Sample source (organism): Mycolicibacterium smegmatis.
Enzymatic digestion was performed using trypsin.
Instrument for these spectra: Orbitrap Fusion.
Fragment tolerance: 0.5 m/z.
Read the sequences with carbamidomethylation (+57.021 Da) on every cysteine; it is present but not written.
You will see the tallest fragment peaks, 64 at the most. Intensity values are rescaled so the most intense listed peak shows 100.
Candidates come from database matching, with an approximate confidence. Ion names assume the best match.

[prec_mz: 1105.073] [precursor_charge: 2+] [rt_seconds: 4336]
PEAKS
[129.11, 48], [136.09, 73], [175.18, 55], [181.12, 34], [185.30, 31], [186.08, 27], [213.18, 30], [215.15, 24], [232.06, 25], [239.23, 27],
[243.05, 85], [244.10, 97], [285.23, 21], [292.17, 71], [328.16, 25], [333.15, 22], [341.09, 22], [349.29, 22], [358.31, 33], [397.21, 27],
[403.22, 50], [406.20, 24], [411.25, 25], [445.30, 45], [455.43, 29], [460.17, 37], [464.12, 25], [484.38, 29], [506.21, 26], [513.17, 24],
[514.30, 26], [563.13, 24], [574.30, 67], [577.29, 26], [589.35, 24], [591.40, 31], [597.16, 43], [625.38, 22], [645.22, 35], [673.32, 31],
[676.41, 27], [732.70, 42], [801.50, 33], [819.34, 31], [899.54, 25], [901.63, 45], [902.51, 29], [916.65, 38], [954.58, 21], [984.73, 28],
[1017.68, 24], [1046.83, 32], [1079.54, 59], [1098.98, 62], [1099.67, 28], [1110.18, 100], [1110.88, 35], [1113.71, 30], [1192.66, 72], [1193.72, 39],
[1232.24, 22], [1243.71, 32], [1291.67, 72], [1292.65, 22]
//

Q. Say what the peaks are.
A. y1-H2O+ 129.11, imm Y 136.09, a2+ 215.15, b2+ 243.05, y2+ 244.10, y3+ 358.31, b3+ 406.20, y4+ 445.30, a4+ 506.21, y5+ 574.30, b5+ 591.40, y10++ 597.16, y6+ or b6-NH3+ 673.32, y7+ 801.50, b7+ 819.34, y8-NH3+ 899.54, y8+ 916.65, b9+ 1017.68, y9+ 1079.54, y10+ 1192.66, y10+ isotope 1193.72, y11+ 1291.67, y11+ isotope 1292.65

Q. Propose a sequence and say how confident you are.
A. IEYQGVEVVLYDKVESNPK
Conf.: secure, 99%
Competing matches: none found